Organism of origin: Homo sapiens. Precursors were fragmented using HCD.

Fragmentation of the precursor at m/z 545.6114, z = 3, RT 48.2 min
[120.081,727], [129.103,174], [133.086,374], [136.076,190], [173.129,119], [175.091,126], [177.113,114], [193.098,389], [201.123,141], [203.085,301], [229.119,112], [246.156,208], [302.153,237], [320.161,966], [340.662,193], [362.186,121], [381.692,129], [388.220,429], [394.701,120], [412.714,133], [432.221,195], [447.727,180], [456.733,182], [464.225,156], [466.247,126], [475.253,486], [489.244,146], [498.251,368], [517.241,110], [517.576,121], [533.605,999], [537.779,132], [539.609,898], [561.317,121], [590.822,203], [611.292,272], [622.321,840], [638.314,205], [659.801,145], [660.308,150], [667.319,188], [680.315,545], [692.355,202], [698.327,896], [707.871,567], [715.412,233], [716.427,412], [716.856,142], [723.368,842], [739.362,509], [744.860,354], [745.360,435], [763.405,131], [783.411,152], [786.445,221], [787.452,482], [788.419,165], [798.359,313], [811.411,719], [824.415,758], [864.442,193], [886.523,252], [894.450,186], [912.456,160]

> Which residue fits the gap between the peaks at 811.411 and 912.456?
gap=101.045; residue=threonine (T); residue mass=101.048

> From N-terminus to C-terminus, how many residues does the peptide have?
The peptide is 15 residues long.

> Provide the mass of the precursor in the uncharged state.
Applying (m/z − 1.00728) × 3 yields 1633.812 Da.

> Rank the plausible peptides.
RGYSFSLTTFSPSGK
Conf.: high

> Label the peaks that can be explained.
539.609 is parent-H2O³⁺, 698.327 is b6, 723.368 is y7, 622.321 is y6, 824.415 is y8, 120.081 is imm F, 811.411 is b7, 680.315 is b6-H2O, 475.253 is y5, 745.360 is b14²⁺ 13C, 388.220 is y4, 498.251 is b9-H2O²⁺, 744.860 is b14²⁺, 611.292 is b5, 340.662 is b6-H2O²⁺, 136.076 is imm Y, 894.450 is b8-H2O, 456.733 is b8²⁺, 447.727 is b8-H2O²⁺, 129.103 is y1-H2O, 912.456 is b8, 464.225 is b4, 783.411 is a7, 201.123 is internal SL, 412.714 is y8²⁺, 362.186 is y7²⁺, 173.129 is internal SL-CO
Probably mixed in: MAVAGLLADAR, charge 2, m/z 544.30; its peaks: 203.085 is b2, 246.156 is y2, 302.153 is b3, 432.221 is y4, 715.412 is y7, 786.445 is y8